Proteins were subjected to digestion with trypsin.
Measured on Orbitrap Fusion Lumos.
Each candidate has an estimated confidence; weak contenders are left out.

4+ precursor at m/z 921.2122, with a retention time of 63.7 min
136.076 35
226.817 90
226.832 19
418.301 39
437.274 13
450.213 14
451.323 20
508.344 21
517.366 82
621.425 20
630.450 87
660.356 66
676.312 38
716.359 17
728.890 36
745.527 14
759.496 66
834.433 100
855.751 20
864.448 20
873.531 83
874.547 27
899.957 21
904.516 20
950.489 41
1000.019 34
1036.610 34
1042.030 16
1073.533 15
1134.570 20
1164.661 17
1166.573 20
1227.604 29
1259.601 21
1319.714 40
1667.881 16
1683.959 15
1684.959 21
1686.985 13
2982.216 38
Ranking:
1) (tmtpro)-LVIENYQGEGEM(ox)VTMPNHPNK(tmtpro)PEMGSR, probability 0.99
Modifications: a TMTpro tag on the N-terminus, oxidation on M12 and a TMTpro tag on K21 | Theoretical neutral mass: 3680.8246 Da | Mass error: -1.3 ppm | Share of listed intensity explained: 70% | Cleavages seen: 17 of 26 | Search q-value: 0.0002 | Residues whose order the peaks leave open: G8-E9, G10-E11, P16-N17, P19-K21, P22-E23, M24-R27
What each peak is: 834.433 y12^2; 630.450 b3; 873.531 b5; 517.366 b2; 759.496 b4; 660.356 y9^2; 950.489 y14^2; 1319.714 y9; 418.301 b1; 676.312 y6; 728.890 y10^2; 136.076 imm. Y; 1000.019 y15^2; 1036.610 b6; 1227.604 y20-CH4SO^2; 899.957 y13^2; 1259.601 y20^2; 1166.573 y18^2; 1134.570 y18-CH4SO^2; 1164.661 b7; 1667.881 y12; 1073.533 y16^2; 450.213 y4